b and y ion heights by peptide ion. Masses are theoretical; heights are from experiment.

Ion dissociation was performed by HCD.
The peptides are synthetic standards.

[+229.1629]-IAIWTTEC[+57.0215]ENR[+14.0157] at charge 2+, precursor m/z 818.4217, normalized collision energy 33
> 1447.71 <1100> (b10)
> 1333.67 <1200> (b9)
> 1293.59 <6699> (y10)
> 1222.55 <2400> (y9)
> 1204.62 <1400> (b8)
> 1109.47 <6498> (y8)
> 1044.59 <1800> (b7)
> 923.39 <1800> (y7)
> 915.55 <1300> (b6)
> 822.34 <1300> (y6)
> 814.50 <1999> (b5)
> 713.45 <2700> (b4)
> 592.25 <2300> (y4)
> 527.38 <7499> (b3)
> 414.29 <7299> (b2)
> 343.25 <9999> (b1)
> 303.18 <3401> (y2)
> 189.13 <9701> (y1)

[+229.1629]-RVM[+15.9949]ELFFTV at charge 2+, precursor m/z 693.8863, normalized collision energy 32
> 1269.69 <300> (b8)
> 1168.64 <2900> (b7)
> 1021.57 <3701> (b6)
> 874.50 <1200> (b5)
> 761.42 <800> (b4)
> 635.35 <7499> (b8(2+))
> 632.38 <500> (b3)
> 626.35 <3100> (y5)
> 584.82 <9999> (b7(2+))
> 511.29 <8798> (b6(2+))
> 437.75 <2900> (b5(2+))
> 386.27 <600> (b1)
> 381.21 <1500> (b4(2+))
> 366.20 <700> (y3)
> 219.13 <7997> (y2)
> 118.09 <900> (y1)

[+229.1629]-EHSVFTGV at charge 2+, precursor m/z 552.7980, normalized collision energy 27
> 930.49 <380> (b6)
> 829.44 <4177> (b5)
> 682.37 <6454> (b4)
> 583.30 <2658> (b3)
> 522.29 <253> (y5)
> 496.27 <1266> (b2)
> 494.26 <6962> (b7(2+))
> 465.75 <6835> (b6(2+))
> 423.22 <2658> (y4)
> 415.22 <9999> (b5(2+))
> 359.21 <253> (b1)
> 341.69 <7973> (b4(2+))
> 276.16 <5063> (y3)
> 175.11 <1772> (y2)
> 118.09 <506> (y1)

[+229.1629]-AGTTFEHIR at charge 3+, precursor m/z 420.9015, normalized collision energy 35
> 802.42 <700> (y6)
> 701.37 <3100> (y5)
> 560.32 <5400> (b4)
> 554.30 <5200> (y4)
> 425.26 <5600> (y3)
> 358.23 <3999> (b2)
> 301.21 <1700> (b1)
> 288.20 <3100> (y2)
> 213.13 <2600> (y3(2+))
> 175.12 <4599> (y1)
> 120.08 <9999> (F immonium)

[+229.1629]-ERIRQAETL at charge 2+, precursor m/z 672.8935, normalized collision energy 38
> 986.57 <800> (y8)
> 830.47 <1600> (y7)
> 784.50 <500> (b4)
> 717.39 <1500> (y6)
> 607.35 <3501> (b8(2+))
> 556.82 <9999> (b7(2+))
> 515.31 <1800> (b2)
> 493.79 <3798> (y8(2+))
> 492.30 <1800> (b6(2+))
> 456.78 <1899> (b5(2+))
> 392.75 <2800> (b4(2+))
> 359.21 <2700> (b1)
> 233.15 <3501> (y2)
> 132.10 <1100> (y1)

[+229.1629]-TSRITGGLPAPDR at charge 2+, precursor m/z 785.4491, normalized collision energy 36
> 1395.78 <5898> (b12)
> 1239.68 <300> (y12)
> 1183.70 <1600> (b10)
> 1112.66 <200> (b9)
> 1015.61 <1600> (b8)
> 996.55 <1600> (y10)
> 902.53 <400> (b7)
> 883.46 <800> (y9)
> 788.48 <200> (b5)
> 782.42 <400> (y8)
> 698.39 <4499> (b12(2+))
> 668.37 <200> (y6)
> 640.88 <200> (b11(2+))
> 620.34 <600> (y12(2+))
> 592.35 <1600> (b10(2+))
> 574.35 <900> (b3)
> 556.83 <1000> (b9(2+))
> 555.29 <1200> (y5)
> 508.31 <600> (b8(2+))
> 451.77 <200> (b7(2+))
> 418.25 <200> (b2)
> 387.20 <1000> (y3)
> 331.22 <500> (b1)
> 175.12 <9999> (y1)